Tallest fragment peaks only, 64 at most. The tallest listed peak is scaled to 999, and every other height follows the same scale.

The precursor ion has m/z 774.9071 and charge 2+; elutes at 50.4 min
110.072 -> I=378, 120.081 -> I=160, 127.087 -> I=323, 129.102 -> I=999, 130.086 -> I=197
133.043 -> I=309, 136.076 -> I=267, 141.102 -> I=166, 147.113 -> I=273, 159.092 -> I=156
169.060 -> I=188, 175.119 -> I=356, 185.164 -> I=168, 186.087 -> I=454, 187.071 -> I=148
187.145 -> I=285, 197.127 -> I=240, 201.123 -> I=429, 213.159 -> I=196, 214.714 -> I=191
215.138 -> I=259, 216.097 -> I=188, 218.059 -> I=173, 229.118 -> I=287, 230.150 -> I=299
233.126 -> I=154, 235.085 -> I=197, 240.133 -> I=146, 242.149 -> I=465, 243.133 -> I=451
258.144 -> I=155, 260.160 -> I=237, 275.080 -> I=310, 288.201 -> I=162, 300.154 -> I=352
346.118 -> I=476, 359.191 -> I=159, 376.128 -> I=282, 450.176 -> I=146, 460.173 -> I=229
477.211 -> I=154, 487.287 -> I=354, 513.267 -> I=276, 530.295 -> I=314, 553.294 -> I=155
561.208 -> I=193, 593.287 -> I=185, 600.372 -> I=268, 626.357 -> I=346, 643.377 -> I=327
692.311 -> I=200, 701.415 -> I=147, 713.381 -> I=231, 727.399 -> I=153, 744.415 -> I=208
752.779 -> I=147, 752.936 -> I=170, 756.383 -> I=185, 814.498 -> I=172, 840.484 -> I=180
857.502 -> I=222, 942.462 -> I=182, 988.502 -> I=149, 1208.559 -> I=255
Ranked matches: {"TKEK(carb)ITITNC(cam)GQL": "85%", "none of these": "15%"}
PTMs: carbamylation on K4 and carbamidomethylation on C10
Formula: C64H113N19O23S
Precursor error: +1.2 ppm
Intensity explained: 33%
Backbone bonds with an ion: 8 of 12
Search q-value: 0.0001
Order not shown by the fragments: T1-K2, T8-N9, C10-G11, Q12-L13
Assigned peaks:
| m/z | ion |
|---|---|
| 260.160 | y2 |
| 477.211 | y4 |
| 692.311 | y6 |
| 230.150 | b2 |
| 359.191 | b3 |
| 530.295 | b4 |
| 643.377 | b5 |
| 744.415 | b6 |
| 857.502 | b7 |
| 242.149 | y2-H2O |
| 243.133 | y2-NH3 |
| 300.154 | y3-NH3 |
| 513.267 | b4-NH3 |
| 626.357 | b5-NH3 |
| 727.399 | b6-NH3 |
| 840.484 | b7-NH3 |
| 346.118 | C(cam)GQ internal |
| 376.128 | TNC(cam) internal |
| 133.043 | imm C(cam) |

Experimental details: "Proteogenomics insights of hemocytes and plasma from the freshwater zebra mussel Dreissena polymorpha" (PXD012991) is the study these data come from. Source species: Dreissena polymorpha. Enzyme used for proteolysis: trypsin. The instrument was Q Exactive.